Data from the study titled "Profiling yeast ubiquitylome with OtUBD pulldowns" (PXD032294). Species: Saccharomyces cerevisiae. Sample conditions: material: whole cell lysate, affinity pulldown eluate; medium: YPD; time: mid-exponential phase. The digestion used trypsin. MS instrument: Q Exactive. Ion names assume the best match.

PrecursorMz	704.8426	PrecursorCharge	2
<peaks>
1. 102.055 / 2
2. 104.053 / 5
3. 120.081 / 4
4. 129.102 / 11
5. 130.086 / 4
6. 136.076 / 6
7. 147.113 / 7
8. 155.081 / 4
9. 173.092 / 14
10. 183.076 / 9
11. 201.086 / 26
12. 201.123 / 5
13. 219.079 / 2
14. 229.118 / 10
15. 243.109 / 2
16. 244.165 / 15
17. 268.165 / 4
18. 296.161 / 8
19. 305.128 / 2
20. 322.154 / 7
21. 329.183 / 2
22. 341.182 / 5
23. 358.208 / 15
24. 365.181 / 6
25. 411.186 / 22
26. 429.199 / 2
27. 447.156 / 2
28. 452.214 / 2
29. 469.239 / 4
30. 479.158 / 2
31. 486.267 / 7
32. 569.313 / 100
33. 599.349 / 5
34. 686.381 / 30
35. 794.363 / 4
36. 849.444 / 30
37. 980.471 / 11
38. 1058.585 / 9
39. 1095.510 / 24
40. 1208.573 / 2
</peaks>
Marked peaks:
a1 102.055
immonium M 104.053
y1-H2O 129.102
y1-NH3 130.086
immonium Y 136.076
y1 147.113
a2 173.092
b2-H2O 183.076
b2 201.086
internal SI 201.123
internal ID 229.118
internal QN 243.109
y2 244.165
b3-H2O 296.161
internal SIQ 329.183
y3-NH3 341.182
y3 358.208
b4-H2O 411.186
b4 429.199
y4-NH3 469.239
y4 486.267
y5 599.349
y6 686.381
y7 849.444
y9 1095.510
Candidate: EAIDMYSIQNPK (0.99)
Chemical formula: C61H97N15O21S
Theoretical neutral mass: 1407.6704 Da
Precursor mass error: +0.2 ppm
Matched intensity: 63%
Source protein: Mitofusin FZO1 (FZO1, P38297)
Position in protein: 252-263
Residues whose order the peaks leave open: E1-A2